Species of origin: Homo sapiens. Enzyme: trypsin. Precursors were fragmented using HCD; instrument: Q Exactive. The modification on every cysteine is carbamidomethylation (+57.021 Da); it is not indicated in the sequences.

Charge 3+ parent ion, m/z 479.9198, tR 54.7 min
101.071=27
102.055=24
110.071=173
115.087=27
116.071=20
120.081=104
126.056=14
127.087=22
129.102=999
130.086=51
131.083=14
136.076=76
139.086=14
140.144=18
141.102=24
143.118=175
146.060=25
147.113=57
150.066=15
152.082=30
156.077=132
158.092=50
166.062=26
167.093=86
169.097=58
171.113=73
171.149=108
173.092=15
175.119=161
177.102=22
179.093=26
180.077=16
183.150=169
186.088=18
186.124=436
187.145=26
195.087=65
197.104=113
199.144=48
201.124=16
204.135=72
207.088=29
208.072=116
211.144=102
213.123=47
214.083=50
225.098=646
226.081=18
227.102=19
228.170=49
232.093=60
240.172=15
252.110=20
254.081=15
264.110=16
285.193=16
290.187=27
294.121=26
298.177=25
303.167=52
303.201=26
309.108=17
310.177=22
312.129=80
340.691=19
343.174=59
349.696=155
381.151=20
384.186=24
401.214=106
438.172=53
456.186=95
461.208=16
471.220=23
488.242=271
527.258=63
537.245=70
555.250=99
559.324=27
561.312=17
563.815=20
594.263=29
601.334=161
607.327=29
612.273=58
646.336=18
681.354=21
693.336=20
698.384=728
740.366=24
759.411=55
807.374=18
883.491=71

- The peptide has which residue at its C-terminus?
  R, arginine.

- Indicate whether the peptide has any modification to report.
  None to report.

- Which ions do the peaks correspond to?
  698.384: y6
225.098: b2
186.124: internal GK
488.242: y4
110.071: imm. H
183.150: internal PL-CO
601.334: y5
175.119: y1
349.696: y6++
197.104: a2
401.214: y3
211.144: internal PL
555.250: b6
456.186: b5
312.129: b3
883.491: y8
537.245: b6-H2O
527.258: a6
232.093: internal SSG
612.273: b7
438.172: b5-H2O
214.083: internal SSG-H2O
158.092: y1-NH3
207.088: b2-H2O
607.327: y12++
594.263: b7-H2O
294.121: b3-H2O
298.177: internal PLS
740.366: b8
102.055: imm. E
384.186: y3-NH3
471.220: y4-NH3
681.354: y6-NH3
563.815: y11++
381.151: b4-H2O
227.102: internal PE
340.691: y6-H2O++
201.124: internal LS
285.193: internal VGK

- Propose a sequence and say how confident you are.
  SHSSGVGKPLSPER, firm

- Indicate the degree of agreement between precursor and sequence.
  theoretical_mz=479.9197; error=+0.3 ppm.

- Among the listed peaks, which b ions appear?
  b2, b3, b5, b6, b7 and b8.